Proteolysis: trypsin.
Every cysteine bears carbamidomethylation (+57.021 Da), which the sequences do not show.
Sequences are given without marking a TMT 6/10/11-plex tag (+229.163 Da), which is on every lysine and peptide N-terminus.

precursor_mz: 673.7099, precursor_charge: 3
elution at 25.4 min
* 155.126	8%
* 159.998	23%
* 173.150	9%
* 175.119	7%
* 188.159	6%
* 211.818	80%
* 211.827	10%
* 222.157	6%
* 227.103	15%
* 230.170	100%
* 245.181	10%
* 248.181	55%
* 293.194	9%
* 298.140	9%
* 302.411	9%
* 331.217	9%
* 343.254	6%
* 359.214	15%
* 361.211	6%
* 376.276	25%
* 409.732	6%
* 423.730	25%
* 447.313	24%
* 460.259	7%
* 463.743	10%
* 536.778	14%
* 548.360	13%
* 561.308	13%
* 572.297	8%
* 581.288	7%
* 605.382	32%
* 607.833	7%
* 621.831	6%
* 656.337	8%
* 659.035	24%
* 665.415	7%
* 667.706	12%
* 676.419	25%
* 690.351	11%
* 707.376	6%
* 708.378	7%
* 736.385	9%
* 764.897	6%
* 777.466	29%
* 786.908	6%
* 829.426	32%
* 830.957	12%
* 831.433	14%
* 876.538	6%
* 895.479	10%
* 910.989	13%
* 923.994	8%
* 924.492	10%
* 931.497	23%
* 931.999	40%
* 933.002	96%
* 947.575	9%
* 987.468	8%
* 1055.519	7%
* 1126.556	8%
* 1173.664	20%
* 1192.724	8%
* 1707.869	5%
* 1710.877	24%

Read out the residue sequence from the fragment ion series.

The precursor at m/z 673.7099 with charge 3+ has a neutral mass of 2018.108 Da.

y series read C-terminus first; origin at water plus a proton (19.018):
y1 376.276: +357.258 = K(+229.16)
y2 447.313: +71.037 = A
y3 548.360: +101.047 = T
y4 605.382: +57.022 = G
y5 676.419: +71.037 = A
y6 777.466: +101.047 = T
y7 876.538: +99.072 = V
y8 947.575: +71.037 = A
y10 1173.664: +226.089 = a gap that fits E + P (order open)
From the last y ion to the intact peptide (MH+): 845.45 = a gap of unknown composition

Reading the b ions from the N-terminus, with a proton (1.007) as the start:
b1 359.214: +358.207 = E with the terminal +229.16
b2 460.259: +101.045 = T
b3 561.308: +101.049 = T
b4 690.351: +129.043 = E

The complement of y 1173.664 lies 156.11 from b 690.351: R

Reading, N- to C-terminus: ETTER[226.089 Da]AVTAGTAK (unresolved stretches are given as masses).

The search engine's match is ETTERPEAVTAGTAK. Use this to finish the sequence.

226.089 = PE (calculated 226.095)
Total: 2018.105 Da calculated, 2018.108 Da from the precursor.

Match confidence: confident, 99%
Ions assigned:
230.170  cleaved tag
298.140  int. PEA
331.217  a1
359.214  b1
376.276  y1
423.730  b5²⁺
447.313  y2
460.259  b2
463.743  b6-NH3²⁺
536.778  b7²⁺
548.360  y3
561.308  b3
572.297  b8²⁺
605.382  y4
621.831  b9²⁺
667.706  precursor-H2O³⁺
676.419  y5
690.351  b4
736.385  b12²⁺
777.466  y6
786.908  b13²⁺
829.426  b5-NH3
830.957  y14²⁺
876.538  y7
947.575  y8
1055.519  b7-NH3
1126.556  b8-NH3
1173.664  y10